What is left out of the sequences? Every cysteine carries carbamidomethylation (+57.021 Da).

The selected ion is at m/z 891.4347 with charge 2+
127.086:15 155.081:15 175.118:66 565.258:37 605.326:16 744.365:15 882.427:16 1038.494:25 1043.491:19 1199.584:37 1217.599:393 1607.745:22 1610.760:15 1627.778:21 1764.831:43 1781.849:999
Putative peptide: GPPPTDPYGRPPPYDR 90%
Molecular formula: C81H116N22O24 | Calculated monoisotopic mass: 1780.8533 Da | Share of listed intensity explained: 96% | Bond coverage: 4 of 15 | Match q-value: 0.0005 | Observed mass: 1780.855 Da | Order not fixed by the main ion series: G1-P2, P3-D6, P7-R10, P11-D15
Fragment matches:
127.09: a2
155.08: b2
175.12: y1
565.26: b6
744.37: y6
882.43: prec-H2O²⁺
1038.49: b10
1199.58: y10-H2O
1217.60: y10
1607.75: b15
1610.76: y14-NH3
1627.78: y14
1781.85: prec

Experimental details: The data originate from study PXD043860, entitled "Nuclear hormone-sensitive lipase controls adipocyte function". The biological source of the sample is Homo sapiens. The proteins were cleaved with trypsin. The peptides were measured on Q Exactive. Charge deconvolution was applied to those fragments whose charge was readable.